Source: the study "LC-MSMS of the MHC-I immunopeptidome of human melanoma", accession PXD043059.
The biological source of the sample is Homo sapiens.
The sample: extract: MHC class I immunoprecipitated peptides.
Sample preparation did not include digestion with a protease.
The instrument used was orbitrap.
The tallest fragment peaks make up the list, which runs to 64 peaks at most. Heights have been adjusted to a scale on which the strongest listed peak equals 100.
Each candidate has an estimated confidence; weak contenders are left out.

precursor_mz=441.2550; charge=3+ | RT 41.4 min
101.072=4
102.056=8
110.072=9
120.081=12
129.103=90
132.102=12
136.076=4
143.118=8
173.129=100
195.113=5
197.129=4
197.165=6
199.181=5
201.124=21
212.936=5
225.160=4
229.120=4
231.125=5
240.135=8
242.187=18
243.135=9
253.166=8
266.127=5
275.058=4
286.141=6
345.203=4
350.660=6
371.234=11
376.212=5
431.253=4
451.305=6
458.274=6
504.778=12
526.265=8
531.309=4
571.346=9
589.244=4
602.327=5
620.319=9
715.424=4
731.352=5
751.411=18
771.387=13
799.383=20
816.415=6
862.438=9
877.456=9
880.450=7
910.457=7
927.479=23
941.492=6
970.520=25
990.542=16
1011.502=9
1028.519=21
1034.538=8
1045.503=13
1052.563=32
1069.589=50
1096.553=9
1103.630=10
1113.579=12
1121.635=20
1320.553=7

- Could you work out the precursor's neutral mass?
  (m/z − 1.00728) × 3 = 1320.743 Da.

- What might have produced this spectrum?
  SLLKEPKHQEL
Certainty: 99%
Not ruled out: none close

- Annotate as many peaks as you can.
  [(101.072, "Q immonium"), (102.056, "E immonium"), (110.072, "H immonium"), (132.102, "y1"), (173.129, "a2"), (201.124, "b2"), (243.135, "y2-H2O"), (376.212, "y6++"), (458.274, "b8-H2O++"), (504.778, "y8++"), (526.265, "y4"), (531.309, "b9++"), (571.346, "b5"), (620.319, "PKHQE internal"), (751.411, "y6"), (862.438, "y7-H2O"), (880.450, "y7"), (990.542, "y8-H2O"), (1103.630, "y9-H2O"), (1121.635, "y9")]

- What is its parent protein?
  Intraflagellar transport protein 80 homolog (IFT80, Q9P2H3), residues 6 to 16.

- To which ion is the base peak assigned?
  m/z 173.129 = a2; the first 2 residues (SL), charge 1+, minus CO.

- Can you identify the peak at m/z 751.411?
  For m/z 751.411, the assignment is y6: the last 6 residues (PKHQEL), charge 1+.